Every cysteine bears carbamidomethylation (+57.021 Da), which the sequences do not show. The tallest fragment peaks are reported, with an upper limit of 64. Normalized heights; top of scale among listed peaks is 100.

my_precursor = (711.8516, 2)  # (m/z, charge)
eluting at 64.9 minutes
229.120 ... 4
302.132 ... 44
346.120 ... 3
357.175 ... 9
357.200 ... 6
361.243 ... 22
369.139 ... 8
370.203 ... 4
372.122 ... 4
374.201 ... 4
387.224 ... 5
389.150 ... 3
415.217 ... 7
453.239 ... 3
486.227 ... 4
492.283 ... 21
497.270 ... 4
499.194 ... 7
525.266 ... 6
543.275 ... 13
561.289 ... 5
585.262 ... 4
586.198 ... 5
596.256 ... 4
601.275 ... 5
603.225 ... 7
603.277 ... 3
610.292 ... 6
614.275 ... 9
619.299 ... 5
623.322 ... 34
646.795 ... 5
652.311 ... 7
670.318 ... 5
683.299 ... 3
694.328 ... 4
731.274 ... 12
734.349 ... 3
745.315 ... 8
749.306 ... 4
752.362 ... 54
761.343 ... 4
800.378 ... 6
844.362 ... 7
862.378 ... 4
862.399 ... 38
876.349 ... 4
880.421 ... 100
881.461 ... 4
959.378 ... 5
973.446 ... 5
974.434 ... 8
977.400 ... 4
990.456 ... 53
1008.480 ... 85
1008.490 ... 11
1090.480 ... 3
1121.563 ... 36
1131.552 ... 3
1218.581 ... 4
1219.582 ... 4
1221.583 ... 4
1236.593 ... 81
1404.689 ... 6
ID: SVDLQQEMMTLK (99%)
Elemental formula: C59H103N15O21S2 | Precursor error: -0.6 ppm | Backbone bonds with an ion: 8 of 11 | From protein: Complement C4B (Chido/Rodgers blood group) (c4b, A0A8D0CMF4) | Measured neutral mass: 1421.689 Da
Fragment assignments: b3 at 302.132, internal-DLQ at 357.175, y3 at 361.243, a4 at 387.224, internal-QEM at 389.150, b4 at 415.217, y4 at 492.283, b5-18 at 525.266, b5 at 543.275, y9^2 at 561.289, y10-17^2 at 610.292, y5 at 623.322, y6-18 at 734.349, y6 at 752.362, b7 at 800.378, y7 at 880.421, y8 at 1008.490, y9 at 1121.563, y10-18 at 1218.581, y10-18 13C at 1219.582, y10 at 1236.593

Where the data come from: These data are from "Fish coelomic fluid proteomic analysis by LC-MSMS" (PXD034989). Protease for the digest: trypsin. Spectra were acquired on timsTOF Pro.